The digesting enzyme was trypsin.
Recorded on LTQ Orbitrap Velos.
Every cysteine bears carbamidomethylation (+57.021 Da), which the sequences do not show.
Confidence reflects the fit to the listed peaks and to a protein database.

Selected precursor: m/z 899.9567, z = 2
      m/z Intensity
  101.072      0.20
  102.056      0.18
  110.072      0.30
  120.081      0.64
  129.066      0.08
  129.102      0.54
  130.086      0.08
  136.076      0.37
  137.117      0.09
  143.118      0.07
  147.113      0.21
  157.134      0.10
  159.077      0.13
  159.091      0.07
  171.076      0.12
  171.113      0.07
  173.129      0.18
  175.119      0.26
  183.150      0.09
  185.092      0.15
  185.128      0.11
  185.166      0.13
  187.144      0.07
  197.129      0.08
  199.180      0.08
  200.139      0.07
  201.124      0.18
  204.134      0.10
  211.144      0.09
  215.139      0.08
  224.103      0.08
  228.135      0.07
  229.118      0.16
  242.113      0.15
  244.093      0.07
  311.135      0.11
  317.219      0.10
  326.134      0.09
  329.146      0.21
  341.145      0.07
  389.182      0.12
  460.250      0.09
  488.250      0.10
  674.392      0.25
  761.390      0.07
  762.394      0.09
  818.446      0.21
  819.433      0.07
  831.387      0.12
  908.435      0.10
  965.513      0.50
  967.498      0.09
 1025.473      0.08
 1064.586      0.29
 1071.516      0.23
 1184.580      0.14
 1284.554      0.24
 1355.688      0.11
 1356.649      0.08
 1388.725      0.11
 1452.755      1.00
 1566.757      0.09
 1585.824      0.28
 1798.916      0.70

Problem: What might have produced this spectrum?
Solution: ASTSPSGFVFGSPLM(+15.99)LGK
Reliability: very strong, 99%

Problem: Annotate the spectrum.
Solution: {"120.081": "immonium F", "129.102": "y1-H2O", "130.086": "y1-NH3", "147.113": "y1", "159.077": "b2", "204.134": "y2", "242.113": "b3-H2O", "317.219": "y3", "329.146": "b4-H2O", "389.182": "internal PSGF", "488.250": "internal PSGFV", "674.392": "y6", "761.390": "y15-H2O^2+", "818.446": "y8", "965.513": "y9", "1064.586": "y10", "1452.755": "y14", "1798.916": "prec"}

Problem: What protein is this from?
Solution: Nuclear pore complex protein Nup214 (NUP214, A0A8V1AHN3), residues 1375 to 1392.

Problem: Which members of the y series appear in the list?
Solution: y1, y2, y3, y6, y8, y9, y10 and y14.

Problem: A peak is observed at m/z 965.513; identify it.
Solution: Peak m/z 965.513 -> y9: the last 9 residues (FGSPLMLGK), charge 1+.

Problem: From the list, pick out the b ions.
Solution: b2.